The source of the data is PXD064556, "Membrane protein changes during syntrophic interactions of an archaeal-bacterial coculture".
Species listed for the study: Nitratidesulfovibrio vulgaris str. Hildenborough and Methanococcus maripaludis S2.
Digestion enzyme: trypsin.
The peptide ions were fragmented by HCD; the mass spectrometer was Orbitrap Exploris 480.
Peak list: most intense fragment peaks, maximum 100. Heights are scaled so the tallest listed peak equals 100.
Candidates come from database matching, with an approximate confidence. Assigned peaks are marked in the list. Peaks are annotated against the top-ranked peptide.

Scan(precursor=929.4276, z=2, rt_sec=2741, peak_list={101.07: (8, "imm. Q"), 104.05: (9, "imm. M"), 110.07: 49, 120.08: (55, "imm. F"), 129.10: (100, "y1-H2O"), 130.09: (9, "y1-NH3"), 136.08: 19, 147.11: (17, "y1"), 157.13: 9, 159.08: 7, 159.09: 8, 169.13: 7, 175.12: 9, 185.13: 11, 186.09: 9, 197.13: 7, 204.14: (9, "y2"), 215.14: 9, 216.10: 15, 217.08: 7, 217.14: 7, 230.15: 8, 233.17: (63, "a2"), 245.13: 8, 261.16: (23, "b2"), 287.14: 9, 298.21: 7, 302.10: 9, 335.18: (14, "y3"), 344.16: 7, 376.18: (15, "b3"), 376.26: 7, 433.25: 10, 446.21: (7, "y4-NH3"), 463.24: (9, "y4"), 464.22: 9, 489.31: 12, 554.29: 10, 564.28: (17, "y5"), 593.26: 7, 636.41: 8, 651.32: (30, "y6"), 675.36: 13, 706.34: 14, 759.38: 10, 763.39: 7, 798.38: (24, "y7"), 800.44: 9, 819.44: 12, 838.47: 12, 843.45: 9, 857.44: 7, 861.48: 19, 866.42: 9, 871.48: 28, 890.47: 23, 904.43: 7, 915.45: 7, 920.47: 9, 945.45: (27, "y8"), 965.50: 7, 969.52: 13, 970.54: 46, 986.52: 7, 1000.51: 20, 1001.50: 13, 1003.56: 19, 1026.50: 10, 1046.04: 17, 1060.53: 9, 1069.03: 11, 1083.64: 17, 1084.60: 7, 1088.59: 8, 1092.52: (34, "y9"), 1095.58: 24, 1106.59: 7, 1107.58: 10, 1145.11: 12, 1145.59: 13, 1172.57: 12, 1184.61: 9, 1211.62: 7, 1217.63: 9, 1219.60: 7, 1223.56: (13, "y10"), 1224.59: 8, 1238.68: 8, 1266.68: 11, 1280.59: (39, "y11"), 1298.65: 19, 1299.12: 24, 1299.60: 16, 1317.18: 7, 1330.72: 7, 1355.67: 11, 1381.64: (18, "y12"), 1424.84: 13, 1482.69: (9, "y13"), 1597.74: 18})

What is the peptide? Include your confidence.
FIDTTGMFFFSTQMGK
Probability correct: 0.90
Likely interfering peptide: KYGDEILALLGTADDHPVLHEMWHMSDLFTKK, 4+, precursor 928.47. Ions: y3 376.26, b4 464.22, b5 593.26, y5 636.41, b6 706.34, y7 838.47, b8 890.47, b9 1003.56